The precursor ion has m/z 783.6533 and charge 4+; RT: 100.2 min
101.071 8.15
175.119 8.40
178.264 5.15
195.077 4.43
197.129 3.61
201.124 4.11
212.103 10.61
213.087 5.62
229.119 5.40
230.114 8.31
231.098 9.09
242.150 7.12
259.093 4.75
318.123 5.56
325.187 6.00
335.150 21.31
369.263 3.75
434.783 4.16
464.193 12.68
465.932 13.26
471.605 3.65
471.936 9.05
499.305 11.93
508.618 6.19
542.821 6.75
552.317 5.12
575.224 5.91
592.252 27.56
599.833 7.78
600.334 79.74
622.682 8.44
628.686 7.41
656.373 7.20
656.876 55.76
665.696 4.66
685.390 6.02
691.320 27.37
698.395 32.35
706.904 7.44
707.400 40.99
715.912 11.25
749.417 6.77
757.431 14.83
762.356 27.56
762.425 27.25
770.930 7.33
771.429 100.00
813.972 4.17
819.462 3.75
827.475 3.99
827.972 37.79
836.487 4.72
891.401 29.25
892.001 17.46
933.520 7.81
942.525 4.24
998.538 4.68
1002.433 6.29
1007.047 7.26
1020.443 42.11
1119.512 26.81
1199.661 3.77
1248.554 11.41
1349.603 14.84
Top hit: [TMTpro]-K[TMTpro]MESDLTQLQTEVEEAVQEC[Carbamidomethyl]R
How sure: secure, 99%
Other possibilities: none found
Formula: C118[13C]14H221N31[15N]4O47S2; Precursor error: +2.2 ppm; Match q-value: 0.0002; Stretches of unproven order: none
Fragment matches: y1 = 175.119, y2 = 335.150, y3 = 464.193, y4 = 592.252, y5 = 691.320, y6 = 762.356, y7 = 891.401, y8 = 1020.443, y9 = 1119.512, y10 = 1248.554, y11 = 1349.603, b1^2+ = 369.263, b2^2+ = 434.783, b3^2+ = 499.305, b4^2+ = 542.821, b5 = 1199.661, b5^2+ = 600.334, b6^2+ = 656.876, b7^2+ = 707.400, b8^2+ = 771.429, b9^2+ = 827.972, b10^2+ = 892.001, b11^2+ = 942.525, b12^2+ = 1007.047, y2-NH3 = 318.123, y4-NH3 = 575.224, y8-H2O = 1002.433, b7-H2O^2+ = 698.395, b8-H2O^2+ = 762.425, b9-NH3^2+ = 819.462, b11-H2O^2+ = 933.520, b12-NH3^2+ = 998.538, internal-DL-CO = 201.124, internal-TQ-H2O = 212.103, internal-TE-H2O = 213.087, internal-DL = 229.119, internal-TQ = 230.114, internal-TE = 231.098, internal-QL = 242.150, internal-EE = 259.093, Q immonium = 101.071

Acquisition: Material from Mus musculus was analysed. Conditions of this sample: material: heart. The enzyme used for digestion was trypsin. Instrument: Orbitrap Fusion Lumos (fragmentation by HCD).